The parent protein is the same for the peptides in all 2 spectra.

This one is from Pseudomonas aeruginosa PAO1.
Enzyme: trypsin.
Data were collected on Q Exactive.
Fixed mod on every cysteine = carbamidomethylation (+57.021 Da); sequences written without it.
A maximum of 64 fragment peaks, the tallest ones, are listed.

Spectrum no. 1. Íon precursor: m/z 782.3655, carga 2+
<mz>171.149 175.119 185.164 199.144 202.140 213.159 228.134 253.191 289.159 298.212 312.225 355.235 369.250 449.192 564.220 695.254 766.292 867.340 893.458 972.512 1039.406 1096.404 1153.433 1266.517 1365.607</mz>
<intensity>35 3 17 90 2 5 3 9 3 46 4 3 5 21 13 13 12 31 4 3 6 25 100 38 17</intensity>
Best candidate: VVVLGGGDTAMDCNR [0.99]
Marked peaks: a2 171.15, y1 175.12, internal-VL-CO 185.16, b2 199.14, internal-VL 213.16, internal-LGG 228.13, y2 289.16, b3 298.21, internal-VVL 312.23, internal-VVLG 369.25, y3 449.19, y4 564.22, y5 695.25, y6 766.29, y7 867.34, y9 1039.41, y10 1096.40, y11 1153.43, y12 1266.52, y13 1365.61

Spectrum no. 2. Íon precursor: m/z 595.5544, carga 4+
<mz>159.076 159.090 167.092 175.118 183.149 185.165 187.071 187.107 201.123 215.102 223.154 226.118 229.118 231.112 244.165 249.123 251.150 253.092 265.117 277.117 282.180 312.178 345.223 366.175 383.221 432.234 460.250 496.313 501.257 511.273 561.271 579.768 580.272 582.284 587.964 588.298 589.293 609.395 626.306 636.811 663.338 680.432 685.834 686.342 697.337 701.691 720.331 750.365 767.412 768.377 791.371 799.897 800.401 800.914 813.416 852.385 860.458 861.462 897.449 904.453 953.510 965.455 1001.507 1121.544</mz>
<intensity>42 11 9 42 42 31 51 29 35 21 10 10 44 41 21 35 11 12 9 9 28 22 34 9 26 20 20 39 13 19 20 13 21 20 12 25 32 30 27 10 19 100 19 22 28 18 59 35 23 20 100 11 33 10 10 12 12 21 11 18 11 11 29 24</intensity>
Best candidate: EFVEIHDLFKPQQAADQAHR [0.90]
Marked peaks: y1 175.12, a2 249.12, b2 277.12, y2 312.18, internal-IHD 366.18, y3 383.22, y4 511.27, y10^2 561.27, y15^3 587.96, y15^3 iso1 588.30, y5 626.31, y6 697.34, y18^3 701.69, y7-H2O 750.37, y7 768.38, b7-H2O 852.39, b8-H2O 965.46, y10 1121.54

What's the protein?
Glutamate synthase small chain (gltD, G3XD09).

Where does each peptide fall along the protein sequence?
EFVEIHDLFKPQQAADQAHR (35-54), VVVLGGGDTAMDCNR (297-311).

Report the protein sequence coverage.
The peptides include 35 of the 477 residues of the protein (7%).